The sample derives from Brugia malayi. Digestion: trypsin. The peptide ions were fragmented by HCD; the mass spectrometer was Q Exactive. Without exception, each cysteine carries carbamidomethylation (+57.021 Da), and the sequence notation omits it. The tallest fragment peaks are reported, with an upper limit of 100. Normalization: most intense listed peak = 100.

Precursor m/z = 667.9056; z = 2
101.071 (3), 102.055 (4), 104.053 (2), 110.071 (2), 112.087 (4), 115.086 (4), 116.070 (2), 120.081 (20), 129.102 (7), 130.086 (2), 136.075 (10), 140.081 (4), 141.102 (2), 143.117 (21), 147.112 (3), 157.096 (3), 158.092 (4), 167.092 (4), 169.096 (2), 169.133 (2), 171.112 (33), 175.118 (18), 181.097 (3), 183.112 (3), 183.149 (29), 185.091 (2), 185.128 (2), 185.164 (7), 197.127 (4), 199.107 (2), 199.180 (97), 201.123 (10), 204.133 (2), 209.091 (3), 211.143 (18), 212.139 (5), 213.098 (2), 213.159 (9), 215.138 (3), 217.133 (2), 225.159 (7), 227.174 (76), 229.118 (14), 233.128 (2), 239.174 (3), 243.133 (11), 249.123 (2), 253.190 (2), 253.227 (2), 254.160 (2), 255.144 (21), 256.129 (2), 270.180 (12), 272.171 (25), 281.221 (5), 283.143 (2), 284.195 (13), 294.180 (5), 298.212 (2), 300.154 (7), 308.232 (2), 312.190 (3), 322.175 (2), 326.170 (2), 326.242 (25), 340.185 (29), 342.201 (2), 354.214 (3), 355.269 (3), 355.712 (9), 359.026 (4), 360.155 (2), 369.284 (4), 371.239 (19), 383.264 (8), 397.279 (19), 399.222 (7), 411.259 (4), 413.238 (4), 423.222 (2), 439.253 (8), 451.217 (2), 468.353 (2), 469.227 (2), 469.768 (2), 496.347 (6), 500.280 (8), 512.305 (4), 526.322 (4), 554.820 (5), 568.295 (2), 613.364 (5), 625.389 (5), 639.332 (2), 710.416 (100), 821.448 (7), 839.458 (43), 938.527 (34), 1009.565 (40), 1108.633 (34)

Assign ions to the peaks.
y1 (175.12) | y2 (272.17) | y3 (371.24) | y4 (500.28) | y5 (613.36) | y6 (710.42) | y6^2+ (355.71) | y7 (839.46) | y8 (938.53) | y8^2+ (469.77) | y9 (1009.57) | y10 (1108.63) | y10^2+ (554.82) | b2 (227.17) | b3 (326.24) | b4 (397.28) | b5 (496.35) | b6 (625.39) | y1-17 (158.09) | y2-18 (254.16) | y2-17 (255.14) | y3-17 (354.21) | y7-18 (821.45) | b3-18 (308.23) | a2 (199.18) | a4 (369.28) | a5 (468.35) | int. VA-28 (143.12) | int. VP-28 (169.13) | int. VA (171.11) | int. PI-28 (183.15) | int. IV-28 (185.16) | int. VP (197.13) | int. VE-28 (201.12) | int. PI (211.14) | int. IV (213.16) | int. IE-28 (215.14) | int. VE (229.12) | int. IE (243.13) | int. VAV (270.18) | int. IVA (284.20) | int. AVE (300.15) | int. EPI-18 (322.18) | int. VEP (326.17) | int. EPI (340.19) | int. IEV (342.20) | int. IVAV (383.26) | int. VAVE (399.22) | int. VEPI (439.25) | int. EPIE (469.23) | immonium E (102.06) | immonium R-17 (112.09)

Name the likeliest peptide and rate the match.
LIVAVEPIEVPR 99%

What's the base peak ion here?
The peak at m/z 710.416 is assigned to y6, which represents the last 6 residues (PIEVPR), charge 1+.